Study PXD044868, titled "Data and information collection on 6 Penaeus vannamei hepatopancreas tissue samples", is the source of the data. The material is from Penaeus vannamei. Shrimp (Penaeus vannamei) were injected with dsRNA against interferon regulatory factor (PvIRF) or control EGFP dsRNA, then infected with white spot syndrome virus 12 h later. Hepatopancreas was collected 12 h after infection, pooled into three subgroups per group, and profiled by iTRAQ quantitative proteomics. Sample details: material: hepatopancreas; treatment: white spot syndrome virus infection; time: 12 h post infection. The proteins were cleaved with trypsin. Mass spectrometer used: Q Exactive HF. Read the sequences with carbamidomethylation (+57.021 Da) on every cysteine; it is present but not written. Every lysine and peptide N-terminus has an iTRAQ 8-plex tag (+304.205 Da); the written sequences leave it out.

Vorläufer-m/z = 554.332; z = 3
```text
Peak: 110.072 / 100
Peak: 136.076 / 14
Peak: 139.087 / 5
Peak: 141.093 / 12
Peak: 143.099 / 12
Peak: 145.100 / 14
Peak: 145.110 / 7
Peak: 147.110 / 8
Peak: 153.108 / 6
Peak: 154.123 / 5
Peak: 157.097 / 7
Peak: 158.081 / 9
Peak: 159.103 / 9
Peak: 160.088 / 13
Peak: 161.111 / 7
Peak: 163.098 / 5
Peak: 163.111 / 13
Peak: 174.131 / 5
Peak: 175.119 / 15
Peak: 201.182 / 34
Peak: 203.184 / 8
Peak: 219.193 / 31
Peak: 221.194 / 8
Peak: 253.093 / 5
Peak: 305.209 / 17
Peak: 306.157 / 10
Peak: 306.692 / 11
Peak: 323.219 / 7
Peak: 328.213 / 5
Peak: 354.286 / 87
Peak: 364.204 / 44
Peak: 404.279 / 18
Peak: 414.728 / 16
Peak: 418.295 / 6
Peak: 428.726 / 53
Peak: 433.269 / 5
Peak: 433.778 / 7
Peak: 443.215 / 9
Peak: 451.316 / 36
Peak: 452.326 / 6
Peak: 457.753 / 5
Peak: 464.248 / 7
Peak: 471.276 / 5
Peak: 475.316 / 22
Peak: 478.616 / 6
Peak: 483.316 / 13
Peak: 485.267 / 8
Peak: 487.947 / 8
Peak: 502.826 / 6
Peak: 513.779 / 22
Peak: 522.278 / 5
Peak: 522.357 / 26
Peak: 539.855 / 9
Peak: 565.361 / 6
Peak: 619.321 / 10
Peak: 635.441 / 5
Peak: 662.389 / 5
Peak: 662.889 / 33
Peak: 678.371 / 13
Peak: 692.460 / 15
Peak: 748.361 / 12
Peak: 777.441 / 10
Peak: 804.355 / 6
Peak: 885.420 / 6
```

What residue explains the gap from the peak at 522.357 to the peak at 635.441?
The peaks are 113.084 apart, matching leucine or isoleucine (L/I) with residue mass 113.084.

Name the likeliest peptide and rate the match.
  VAHDELGIAK [high]

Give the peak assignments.
immonium H	110.072
tag ion	305.209
b(3)^2	306.692
b(4)^2	364.204
b(1)	404.279
b(5)^2	428.726
y(1)	451.316
b(2)	475.316
b(6)^2	485.267
b(7)^2	513.779
y(2)	522.357
y(3)	635.441
y(4)	692.460

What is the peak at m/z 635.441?
Peak at m/z 635.441, assigned y(3): the last 3 residues (IAK), charge 1+.

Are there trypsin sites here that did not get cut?
Zero.